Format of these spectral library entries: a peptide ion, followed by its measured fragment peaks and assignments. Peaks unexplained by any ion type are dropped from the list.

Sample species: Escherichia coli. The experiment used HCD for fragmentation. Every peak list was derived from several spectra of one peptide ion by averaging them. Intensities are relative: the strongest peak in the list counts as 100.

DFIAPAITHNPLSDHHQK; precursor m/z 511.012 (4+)
147.113: 7 "y1"; 201.124: 23 "int. LS"; 221.103: 10 "int. TH-H2O"; 235.108: 100 "a2"; 239.114: 9 "int. TH";
240.134: 5 "int. APA"; 245.092: 3 "b2-H2O"; 252.109: 7 "int. HN"; 257.161: 4 "y2-H2O"; 258.145: 5 "y2-NH3";
263.103: 28 "b2"; 266.125: 4 "int. HQ"; 275.125: 4 "int. HH"; 275.171: 4 "y2"; 352.198: 3 "int. ITH";
353.157: 5 "int. THN"; 376.187: 4 "b3"; 412.230: 9 "y3"; 466.241: 4 "int. ITHN"; 481.246: 5 "y8^2+";
520.289: 6 "int. PAITH"; 526.271: 3 "b5-H2O"; 532.275: 12 "y14^3+"; 538.270: 3 "y9^2+"; 549.289: 12 "y4";
606.797: 5 "y10^2+"; 657.321: 8 "y11^2+"; 687.320: 3 "int. PLSDHH"; 713.863: 7 "y12^2+"; 740.874: 3 "y13-NH3^2+";
749.380: 13 "y13^2+"; 751.348: 16 "y6"; 797.908: 7 "y14^2+"; 864.433: 3 "y7"; 943.475: 4 "y8-H2O";
961.485: 25 "y8"; 1075.528: 7 "y9"
Posterior probability: 99%